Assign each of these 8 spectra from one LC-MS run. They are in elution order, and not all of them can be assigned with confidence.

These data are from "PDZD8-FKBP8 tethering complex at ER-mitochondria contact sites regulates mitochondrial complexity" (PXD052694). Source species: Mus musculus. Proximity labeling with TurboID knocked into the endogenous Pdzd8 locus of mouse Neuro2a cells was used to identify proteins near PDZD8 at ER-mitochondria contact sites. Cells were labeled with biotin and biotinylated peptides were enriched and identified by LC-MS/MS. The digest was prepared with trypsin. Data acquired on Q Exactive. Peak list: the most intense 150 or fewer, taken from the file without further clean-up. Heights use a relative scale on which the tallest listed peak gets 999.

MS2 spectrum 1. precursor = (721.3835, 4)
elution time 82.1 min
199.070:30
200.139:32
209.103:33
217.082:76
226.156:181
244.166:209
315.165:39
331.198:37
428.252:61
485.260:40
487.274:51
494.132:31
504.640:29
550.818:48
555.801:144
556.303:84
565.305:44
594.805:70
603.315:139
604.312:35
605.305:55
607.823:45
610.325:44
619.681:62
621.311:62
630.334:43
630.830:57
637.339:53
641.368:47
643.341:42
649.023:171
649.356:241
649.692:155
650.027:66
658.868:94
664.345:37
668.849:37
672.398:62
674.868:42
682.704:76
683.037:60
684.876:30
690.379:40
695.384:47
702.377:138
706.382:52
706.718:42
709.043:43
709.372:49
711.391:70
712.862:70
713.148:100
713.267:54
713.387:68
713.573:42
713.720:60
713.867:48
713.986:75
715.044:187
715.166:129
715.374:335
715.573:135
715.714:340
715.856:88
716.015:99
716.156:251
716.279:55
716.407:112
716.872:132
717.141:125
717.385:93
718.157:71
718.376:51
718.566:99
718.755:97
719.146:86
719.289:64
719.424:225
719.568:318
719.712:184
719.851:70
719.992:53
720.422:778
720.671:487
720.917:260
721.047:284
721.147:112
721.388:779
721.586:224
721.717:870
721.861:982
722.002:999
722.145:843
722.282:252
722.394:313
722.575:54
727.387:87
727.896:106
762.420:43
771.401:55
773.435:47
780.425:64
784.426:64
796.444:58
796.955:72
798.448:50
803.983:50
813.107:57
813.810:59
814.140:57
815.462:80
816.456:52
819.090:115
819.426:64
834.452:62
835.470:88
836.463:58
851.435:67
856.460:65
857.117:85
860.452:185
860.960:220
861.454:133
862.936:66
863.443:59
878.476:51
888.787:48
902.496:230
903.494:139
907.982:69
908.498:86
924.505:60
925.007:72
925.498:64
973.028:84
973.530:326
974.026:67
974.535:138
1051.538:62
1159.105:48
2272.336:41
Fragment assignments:
mz,ion
658.868,y12²⁺
727.387,y13²⁺ +H
485.260,y13³⁺
834.452,y15²⁺ +TL
907.982,y16²⁺ +F
715.044,y19³⁺ +SLQ
1159.105,y21²⁺ +SS
856.460,y23³⁺ +LH
315.165,b3 +DAK
428.252,b4 +L
565.305,b5 +H
607.823,b11²⁺
888.787,b24³⁺
200.139,y2-H2O
718.376,y13-H2O²⁺
716.872,parent-NH3⁴⁺
715.374,y19³⁺ 13C
715.714,y19³⁺ 13C2
Suggested sequence: DAKLHSSSLQFTLHC[Carbamidomethyl]ALQANRTALAK via the M+1 peak, probability 70% / another sequence or form, probability 30%

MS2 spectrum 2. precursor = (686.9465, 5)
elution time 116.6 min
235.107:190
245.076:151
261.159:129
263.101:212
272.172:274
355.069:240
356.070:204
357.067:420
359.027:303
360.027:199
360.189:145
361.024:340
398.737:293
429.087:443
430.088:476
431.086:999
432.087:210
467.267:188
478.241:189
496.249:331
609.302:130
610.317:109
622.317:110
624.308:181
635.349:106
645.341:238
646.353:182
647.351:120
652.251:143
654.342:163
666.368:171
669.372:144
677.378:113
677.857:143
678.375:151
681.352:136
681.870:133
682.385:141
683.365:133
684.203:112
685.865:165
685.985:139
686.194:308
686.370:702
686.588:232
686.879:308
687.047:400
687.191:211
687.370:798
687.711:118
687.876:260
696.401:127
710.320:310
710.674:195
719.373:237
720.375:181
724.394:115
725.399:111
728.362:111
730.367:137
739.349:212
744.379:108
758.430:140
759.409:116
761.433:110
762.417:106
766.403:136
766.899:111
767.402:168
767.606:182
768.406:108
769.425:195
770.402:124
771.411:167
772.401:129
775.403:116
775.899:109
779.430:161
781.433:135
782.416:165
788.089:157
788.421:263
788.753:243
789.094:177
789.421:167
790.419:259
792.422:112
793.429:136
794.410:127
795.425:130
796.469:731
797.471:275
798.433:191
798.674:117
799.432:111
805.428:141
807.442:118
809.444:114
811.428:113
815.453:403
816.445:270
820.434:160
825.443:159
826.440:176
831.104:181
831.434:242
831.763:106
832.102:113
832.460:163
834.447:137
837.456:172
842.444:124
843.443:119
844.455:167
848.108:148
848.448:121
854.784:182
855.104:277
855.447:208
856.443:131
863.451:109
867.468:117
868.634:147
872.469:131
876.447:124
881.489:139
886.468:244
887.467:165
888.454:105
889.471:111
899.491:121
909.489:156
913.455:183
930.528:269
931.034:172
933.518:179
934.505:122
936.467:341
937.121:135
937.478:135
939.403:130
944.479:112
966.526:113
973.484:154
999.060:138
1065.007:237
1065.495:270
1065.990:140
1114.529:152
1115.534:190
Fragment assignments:
mz,ion
796.469,y7
398.737,y7²⁺
933.518,y8 +H
467.267,y8²⁺
930.528,y16²⁺
999.060,y17²⁺ +H
666.368,y17³⁺
788.089,y20³⁺ +SFM
831.104,y21³⁺ +E
854.784,y22³⁺ +A
496.249,b5
624.308,b6 +Q
939.403,b9 +DEA
682.385,y6-NH3
779.430,y7-NH3
872.469,y15-NH3²⁺
478.241,b5-H2O
788.421,y20³⁺ 13C
788.753,y20³⁺ 13C2
789.094,y20³⁺ 13C3
797.471,y7 13C
831.434,y21³⁺ 13C
831.763,y21³⁺ 13C2
832.102,y21³⁺ 13C3
931.034,y16²⁺ 13C
Suggested sequence: AHSSLQDEAESFMHVQLEVMVKHPPVQLSR via the M+1 peak, probability 85% / another sequence or form, probability 15%

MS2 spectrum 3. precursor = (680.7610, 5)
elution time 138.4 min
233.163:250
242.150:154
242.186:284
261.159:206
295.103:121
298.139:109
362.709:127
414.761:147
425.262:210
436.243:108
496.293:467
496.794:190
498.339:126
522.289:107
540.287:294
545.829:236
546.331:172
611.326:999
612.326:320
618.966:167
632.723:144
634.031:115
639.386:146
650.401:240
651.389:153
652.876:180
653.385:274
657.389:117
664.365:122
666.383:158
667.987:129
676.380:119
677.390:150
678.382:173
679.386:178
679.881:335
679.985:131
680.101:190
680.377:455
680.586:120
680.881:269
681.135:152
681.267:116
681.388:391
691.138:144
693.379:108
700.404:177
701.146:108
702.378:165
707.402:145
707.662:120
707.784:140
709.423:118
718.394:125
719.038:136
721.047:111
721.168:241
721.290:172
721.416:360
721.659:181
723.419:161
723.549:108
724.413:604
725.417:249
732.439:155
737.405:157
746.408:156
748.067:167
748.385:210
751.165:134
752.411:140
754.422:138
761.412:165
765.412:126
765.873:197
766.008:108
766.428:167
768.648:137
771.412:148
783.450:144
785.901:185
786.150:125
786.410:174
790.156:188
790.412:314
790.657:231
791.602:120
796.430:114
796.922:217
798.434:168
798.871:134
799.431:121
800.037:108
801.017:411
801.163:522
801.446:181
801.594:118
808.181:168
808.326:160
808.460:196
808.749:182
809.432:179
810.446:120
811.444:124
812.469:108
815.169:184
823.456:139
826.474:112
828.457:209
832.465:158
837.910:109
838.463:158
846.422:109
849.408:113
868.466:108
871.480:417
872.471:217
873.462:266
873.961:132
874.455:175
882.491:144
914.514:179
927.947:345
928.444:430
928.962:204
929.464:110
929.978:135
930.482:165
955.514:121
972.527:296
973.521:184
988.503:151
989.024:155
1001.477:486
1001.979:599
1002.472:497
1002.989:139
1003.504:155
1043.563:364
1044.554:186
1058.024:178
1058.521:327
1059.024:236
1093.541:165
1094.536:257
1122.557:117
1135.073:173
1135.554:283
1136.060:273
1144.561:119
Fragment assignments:
mz,ion
425.262,y3 +HIR
540.287,y4 +D
611.326,y5 +A
724.413,y6 +I
362.709,y6²⁺
871.480,y7 +F
436.243,y7²⁺
972.527,y8 +T
1043.563,y9 +A
522.289,y9²⁺
242.186,b2 +KI
748.385,b18³⁺
707.402,b12-NH3²⁺
612.326,y5 13C
725.417,y6 13C
Suggested sequence: KIPVVFRLQEGYDHSYYFIATFIADHIR via the M+1 peak, probability 90%

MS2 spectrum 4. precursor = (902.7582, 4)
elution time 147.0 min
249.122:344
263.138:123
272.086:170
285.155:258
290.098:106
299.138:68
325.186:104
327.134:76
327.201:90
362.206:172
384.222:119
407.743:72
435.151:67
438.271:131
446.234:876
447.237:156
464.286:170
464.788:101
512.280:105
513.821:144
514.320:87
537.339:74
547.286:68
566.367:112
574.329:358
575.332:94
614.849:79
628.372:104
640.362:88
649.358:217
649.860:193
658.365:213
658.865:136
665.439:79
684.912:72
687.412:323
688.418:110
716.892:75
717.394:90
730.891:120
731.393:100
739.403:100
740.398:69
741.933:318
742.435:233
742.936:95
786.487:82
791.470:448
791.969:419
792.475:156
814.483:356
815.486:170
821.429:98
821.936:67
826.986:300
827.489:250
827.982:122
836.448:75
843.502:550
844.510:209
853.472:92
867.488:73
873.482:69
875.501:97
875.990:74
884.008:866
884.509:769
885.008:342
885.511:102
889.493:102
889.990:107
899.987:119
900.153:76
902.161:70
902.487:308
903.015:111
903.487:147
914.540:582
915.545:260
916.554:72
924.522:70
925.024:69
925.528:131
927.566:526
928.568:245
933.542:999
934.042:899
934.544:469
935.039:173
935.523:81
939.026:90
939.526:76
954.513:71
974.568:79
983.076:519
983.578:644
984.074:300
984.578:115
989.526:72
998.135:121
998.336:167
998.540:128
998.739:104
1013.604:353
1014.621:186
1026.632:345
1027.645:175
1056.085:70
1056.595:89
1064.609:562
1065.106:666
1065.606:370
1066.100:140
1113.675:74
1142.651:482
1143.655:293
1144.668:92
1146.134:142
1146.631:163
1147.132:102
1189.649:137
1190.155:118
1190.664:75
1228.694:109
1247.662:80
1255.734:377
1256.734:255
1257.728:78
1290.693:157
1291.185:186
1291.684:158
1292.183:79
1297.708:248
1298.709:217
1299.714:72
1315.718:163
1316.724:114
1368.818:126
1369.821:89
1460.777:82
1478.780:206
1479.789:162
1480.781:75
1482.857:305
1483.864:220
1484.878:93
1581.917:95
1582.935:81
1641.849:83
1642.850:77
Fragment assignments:
mz,ion
446.234,y4
574.329,y5 +K
687.412,y6 +I
786.487,y7 +V
843.502,y8 +G
914.540,y9 +A
1013.604,y10 +V
1142.651,y11 +E
1255.734,y12 +L
628.372,y12²⁺
1368.818,y13 +L
684.912,y13²⁺
1482.857,y14 +N
741.933,y14²⁺
1581.917,y15 +V
791.470,y15²⁺
826.986,y16²⁺ +A
884.008,y17²⁺ +N
933.542,y18²⁺ +V
983.076,y19²⁺ +V
1064.609,y20²⁺ +Y
1146.134,y21²⁺ +Y
1189.649,y22²⁺ +S
1290.693,y24²⁺ +SD
249.122,b2 +TF
362.206,b3 +L
814.483,b7
407.743,b7²⁺
927.566,b8 +I
464.286,b8²⁺
1026.632,b9 +V
513.821,b9²⁺
1113.675,b10 +S
1228.694,b11 +D
614.849,b11²⁺
1315.718,b12 +S
658.365,b12²⁺
1478.780,b13 +Y
1641.849,b14 +Y
821.429,b14²⁺
875.501,y17-NH3²⁺
974.568,y19-NH3²⁺
1056.085,y20-NH3²⁺
1297.708,b12-H2O
649.358,b12-H2O²⁺
1460.777,b13-H2O
730.891,b13-H2O²⁺
263.138,internal YV
272.086,internal SDS-H2O
285.155,internal VNA
290.098,internal SDS
299.138,internal YY-CO
325.186,internal PLN
327.134,internal YY
327.201,internal NIV
384.222,internal VVNA
438.271,internal PLNI
537.339,internal PLNIV
447.237,y4 13C
464.788,b8²⁺ 13C
514.320,b9²⁺ 13C
575.332,y5 13C
649.860,b12-H2O²⁺ 13C
658.865,b12²⁺ 13C
688.418,y6 13C
731.393,b13-H2O²⁺ 13C
742.435,y14²⁺ 13C
742.936,y14²⁺ 13C2
791.969,y15²⁺ 13C
792.475,y15²⁺ 13C2
815.486,b7 13C
821.936,b14²⁺ 13C
827.489,y16²⁺ 13C
844.510,y8 13C
884.509,y17²⁺ 13C
885.008,y17²⁺ 13C2
885.511,y17²⁺ 13C3
915.545,y9 13C
916.554,y9 13C2
928.568,b8 13C
934.042,y18²⁺ 13C
934.544,y18²⁺ 13C2
935.039,y18²⁺ 13C3
983.578,y19²⁺ 13C
984.074,y19²⁺ 13C2
984.578,y19²⁺ 13C3
1056.595,y20-NH3²⁺ 13C
1065.106,y20²⁺ 13C
1065.606,y20²⁺ 13C2
1066.100,y20²⁺ 13C3
1143.655,y11 13C
1146.631,y21²⁺ 13C
1147.132,y21²⁺ 13C2
1190.155,y22²⁺ 13C
1190.664,y22²⁺ 13C2
1256.734,y12 13C
1257.728,y12 13C2
1291.185,y24²⁺ 13C
1291.684,y24²⁺ 13C2
1292.183,y24²⁺ 13C3
1298.709,b12-H2O 13C
1299.714,b12-H2O 13C2
1316.724,b12 13C
1369.821,y13 13C
1479.789,b13 13C
1480.781,b13 13C2
1483.864,y14 13C
1484.878,y14 13C2
1642.850,b14 13C
Suggested sequence: TFLKPLNIVSDSYYVVNAVNLLEVAGVIKPSSR via the M+2 peak, probability 99%

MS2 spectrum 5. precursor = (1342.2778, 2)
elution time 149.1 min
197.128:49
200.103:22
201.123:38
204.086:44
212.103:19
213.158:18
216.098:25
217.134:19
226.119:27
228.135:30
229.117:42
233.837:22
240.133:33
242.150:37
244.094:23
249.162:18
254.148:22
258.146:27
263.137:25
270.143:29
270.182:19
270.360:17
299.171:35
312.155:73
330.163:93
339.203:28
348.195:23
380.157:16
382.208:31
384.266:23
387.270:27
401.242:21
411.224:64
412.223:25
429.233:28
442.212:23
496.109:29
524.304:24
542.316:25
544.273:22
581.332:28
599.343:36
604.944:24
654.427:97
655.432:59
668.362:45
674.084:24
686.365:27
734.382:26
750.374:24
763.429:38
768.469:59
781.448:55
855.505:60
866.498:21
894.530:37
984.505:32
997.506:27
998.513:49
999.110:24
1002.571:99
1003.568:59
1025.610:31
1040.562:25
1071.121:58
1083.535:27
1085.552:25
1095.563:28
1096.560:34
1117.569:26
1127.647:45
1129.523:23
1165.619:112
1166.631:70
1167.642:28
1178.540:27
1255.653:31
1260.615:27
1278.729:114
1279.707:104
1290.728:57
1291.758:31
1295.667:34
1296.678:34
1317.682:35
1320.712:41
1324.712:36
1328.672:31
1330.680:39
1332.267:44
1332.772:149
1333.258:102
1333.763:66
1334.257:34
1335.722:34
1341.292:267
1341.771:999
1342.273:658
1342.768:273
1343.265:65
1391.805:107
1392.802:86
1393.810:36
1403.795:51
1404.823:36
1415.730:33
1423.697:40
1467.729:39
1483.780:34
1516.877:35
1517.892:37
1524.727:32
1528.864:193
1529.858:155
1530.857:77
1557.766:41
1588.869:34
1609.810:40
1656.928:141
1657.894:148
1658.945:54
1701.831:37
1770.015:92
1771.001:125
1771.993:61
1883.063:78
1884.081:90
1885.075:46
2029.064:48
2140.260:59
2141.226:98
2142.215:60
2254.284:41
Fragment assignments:
mz,ion
387.270,y3 +VLR
654.427,y6 +PGL
768.469,y7 +N
855.505,y8 +S
1002.571,y9 +F
1165.619,y10 +Y
1278.729,y11 +L
1391.805,y12 +L
1528.864,y13 +H
1657.894,y14 +Q[Deamidated]
1771.001,y15 +L
2141.226,y19
1071.121,y19²⁺
2254.284,y20 +L
1127.647,y20²⁺
229.117,b2 +EV
330.163,b3 +T
429.233,b4 +V
542.316,b5 +L
599.343,b6 +G
686.365,b7 +S
1025.610,b10 +LLL
1404.823,b13 +Q[Deamidated]HL
1517.892,b14 +L
2029.064,b18
312.155,b3-H2O
411.224,b4-H2O
524.304,b5-H2O
581.332,b6-H2O
668.362,b7-H2O
781.448,b8-H2O
894.530,b9-H2O
201.123,a2
1332.772,parent-H2O²⁺
1333.258,parent-NH3²⁺
212.103,internal NP
213.158,internal VL
240.133,internal LGS-H2O
258.146,internal LGS
270.182,internal VLG
382.208,internal NPGL
412.223,b4-H2O 13C
655.432,y6 13C
1003.568,y9 13C
1166.631,y10 13C
1167.642,y10 13C2
1333.763,parent-NH3²⁺ 13C
1334.257,parent-NH3²⁺ 13C2
1392.802,y12 13C
1393.810,y12 13C2
1529.858,y13 13C
1530.857,y13 13C2
1771.993,y15 13C
2142.215,y19 13C
Suggested sequence: EVTVLGSLLLQ[Deamidated]HLLYFSNPGLVLR via the M+1 peak, probability 90%

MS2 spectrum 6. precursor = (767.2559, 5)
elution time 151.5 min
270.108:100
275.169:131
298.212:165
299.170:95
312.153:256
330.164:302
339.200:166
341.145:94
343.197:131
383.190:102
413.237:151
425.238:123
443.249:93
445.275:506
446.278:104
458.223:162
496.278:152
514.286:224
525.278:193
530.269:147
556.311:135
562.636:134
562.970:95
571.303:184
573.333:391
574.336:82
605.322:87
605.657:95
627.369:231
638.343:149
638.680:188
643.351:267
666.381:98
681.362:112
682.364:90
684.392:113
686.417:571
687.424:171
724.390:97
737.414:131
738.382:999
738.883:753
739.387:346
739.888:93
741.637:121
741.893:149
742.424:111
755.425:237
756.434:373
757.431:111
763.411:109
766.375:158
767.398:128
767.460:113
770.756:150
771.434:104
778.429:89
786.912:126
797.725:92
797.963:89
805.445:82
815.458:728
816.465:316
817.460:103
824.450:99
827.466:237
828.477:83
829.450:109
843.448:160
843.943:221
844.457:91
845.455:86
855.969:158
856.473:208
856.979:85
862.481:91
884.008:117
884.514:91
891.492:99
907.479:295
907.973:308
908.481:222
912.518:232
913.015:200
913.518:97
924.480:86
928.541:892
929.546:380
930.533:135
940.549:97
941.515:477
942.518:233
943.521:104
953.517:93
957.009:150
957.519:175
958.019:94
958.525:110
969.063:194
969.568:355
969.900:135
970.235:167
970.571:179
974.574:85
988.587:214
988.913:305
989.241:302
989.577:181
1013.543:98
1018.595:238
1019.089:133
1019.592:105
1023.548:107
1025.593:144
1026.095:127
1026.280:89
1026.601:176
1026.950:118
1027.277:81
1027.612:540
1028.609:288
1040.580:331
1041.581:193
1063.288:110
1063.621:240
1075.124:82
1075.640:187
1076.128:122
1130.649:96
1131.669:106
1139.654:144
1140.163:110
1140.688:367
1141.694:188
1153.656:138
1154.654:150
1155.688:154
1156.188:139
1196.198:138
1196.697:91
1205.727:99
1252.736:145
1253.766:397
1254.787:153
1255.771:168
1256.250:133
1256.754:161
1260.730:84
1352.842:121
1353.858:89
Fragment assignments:
mz,ion
275.169,y2 +QK
445.275,y4 +GL
573.333,y5 +Q
686.417,y6 +L
815.458,y7 +E
928.541,y8 +L
1027.612,y9 +V
1140.688,y10 +L
1253.766,y11 +L
1352.842,y12 +V
1155.688,y20²⁺
969.568,y26³⁺
988.587,y27³⁺ +G
1026.280,y28³⁺ +L
298.212,b3 +ALL
413.237,b4 +D
514.286,b5 +T
627.369,b6 +L
755.425,b7 +Q
556.311,y5-NH3
496.278,b5-H2O
737.414,b7-H2O
270.108,internal GPD
299.170,internal QLG
312.153,internal LDT-H2O
330.164,internal LDT
341.145,internal GPDA
343.197,internal TLQ
383.190,internal LGPD
443.249,internal LLDT
458.223,internal DTLQ
446.278,y4 13C
574.336,y5 13C
687.424,y6 13C
756.434,b7 13C
757.431,b7 13C2
816.465,y7 13C
929.546,y8 13C
969.900,y26³⁺ 13C
970.235,y26³⁺ 13C2
970.571,y26³⁺ 13C3
988.913,y27³⁺ 13C
989.241,y27³⁺ 13C2
989.577,y27³⁺ 13C3
1028.609,y9 13C
1141.694,y10 13C
1156.188,y20²⁺ 13C
Suggested sequence: ALLDTLQLGPDALTVHLIHEVTKVLLVLELQGLQK via the M+1 peak, probability 99%

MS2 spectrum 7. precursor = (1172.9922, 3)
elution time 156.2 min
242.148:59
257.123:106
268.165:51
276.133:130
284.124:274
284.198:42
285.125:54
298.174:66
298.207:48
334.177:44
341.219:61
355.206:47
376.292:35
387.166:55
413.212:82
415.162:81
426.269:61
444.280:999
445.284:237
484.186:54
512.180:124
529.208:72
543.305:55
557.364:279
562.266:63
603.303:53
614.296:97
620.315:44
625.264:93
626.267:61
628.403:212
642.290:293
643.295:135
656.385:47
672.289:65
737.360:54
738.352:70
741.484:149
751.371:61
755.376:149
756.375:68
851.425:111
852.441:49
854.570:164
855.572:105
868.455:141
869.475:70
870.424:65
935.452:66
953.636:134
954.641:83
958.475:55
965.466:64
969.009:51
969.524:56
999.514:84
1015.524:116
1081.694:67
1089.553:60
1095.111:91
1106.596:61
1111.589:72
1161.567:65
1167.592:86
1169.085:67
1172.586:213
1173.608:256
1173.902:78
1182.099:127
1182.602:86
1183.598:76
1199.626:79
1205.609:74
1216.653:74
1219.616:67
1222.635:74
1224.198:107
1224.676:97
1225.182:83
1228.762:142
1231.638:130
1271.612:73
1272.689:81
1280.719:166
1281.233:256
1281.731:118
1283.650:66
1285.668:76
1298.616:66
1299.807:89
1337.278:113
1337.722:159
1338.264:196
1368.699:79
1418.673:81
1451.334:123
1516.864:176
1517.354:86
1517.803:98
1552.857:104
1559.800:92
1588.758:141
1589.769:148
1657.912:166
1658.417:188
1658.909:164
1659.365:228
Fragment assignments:
mz,ion
444.280,y4
557.364,y5 +L
628.403,y6 +A
741.484,y7 +L
854.570,y8 +L
953.636,y9 +V
1081.694,y10 +Q
1228.762,y11 +F
1299.807,y12 +A
1224.198,y22²⁺
1280.719,y23²⁺ +L
1337.278,y24²⁺ +I
1657.912,y30²⁺
298.174,b3 +SIP
426.269,y4-H2O
284.124,internal PDA
341.219,internal NLI
415.162,internal PDAM
529.208,internal PDAMN
642.290,internal PDAMNL
285.125,internal PDA 13C
445.284,y4 13C
643.295,internal PDAMNL 13C
855.572,y8 13C
954.641,y9 13C
1658.417,y30²⁺ 13C
1658.909,y30²⁺ 13C2
Suggested sequence: SIPDAMNLILFLATEKLEDTAFQVLLALPLSK via the M+2 peak, probability 80% / SIPDAMN[Deamidated]LILFLATEKLEDTAFQVLLALPLSK via the M+1 peak, probability 10%

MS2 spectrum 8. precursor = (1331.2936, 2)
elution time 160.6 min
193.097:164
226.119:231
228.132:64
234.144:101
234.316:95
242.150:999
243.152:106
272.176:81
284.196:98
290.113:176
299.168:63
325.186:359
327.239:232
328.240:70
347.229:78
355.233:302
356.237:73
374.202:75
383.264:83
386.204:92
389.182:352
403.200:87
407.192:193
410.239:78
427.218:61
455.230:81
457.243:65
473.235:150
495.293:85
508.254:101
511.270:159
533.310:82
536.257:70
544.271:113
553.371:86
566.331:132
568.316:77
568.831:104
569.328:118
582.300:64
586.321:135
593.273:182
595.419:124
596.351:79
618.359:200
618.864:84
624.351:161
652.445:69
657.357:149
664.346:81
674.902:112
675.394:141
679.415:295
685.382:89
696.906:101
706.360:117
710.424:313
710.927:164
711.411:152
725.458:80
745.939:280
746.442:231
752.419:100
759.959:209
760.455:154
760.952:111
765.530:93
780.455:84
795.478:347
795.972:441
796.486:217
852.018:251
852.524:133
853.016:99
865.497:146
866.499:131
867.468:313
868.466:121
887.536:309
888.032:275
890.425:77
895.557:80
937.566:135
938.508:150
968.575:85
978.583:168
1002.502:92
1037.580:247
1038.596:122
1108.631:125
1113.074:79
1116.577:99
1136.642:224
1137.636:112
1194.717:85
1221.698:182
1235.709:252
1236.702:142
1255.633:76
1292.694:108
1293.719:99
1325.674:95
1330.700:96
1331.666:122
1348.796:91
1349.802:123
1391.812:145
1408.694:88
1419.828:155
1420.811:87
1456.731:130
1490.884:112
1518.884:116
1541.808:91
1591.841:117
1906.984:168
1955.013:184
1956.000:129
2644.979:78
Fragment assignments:
mz,ion
887.536,y10
242.150,b3 +GLA
355.233,b4 +I
679.415,b7 +PQV
865.497,b8 +W
978.583,b9 +L
1221.698,b12 +SGV
1391.812,b14 +AV
1490.884,b15 +V
657.357,y8-H2O
327.239,a4
243.152,b3 13C
328.240,a4 13C
356.237,b4 13C
866.499,b8 13C
Suggested sequence: GLAIPQVWLSGVAVVVLAVLSSGGLAAL via the M+1 peak, probability 90%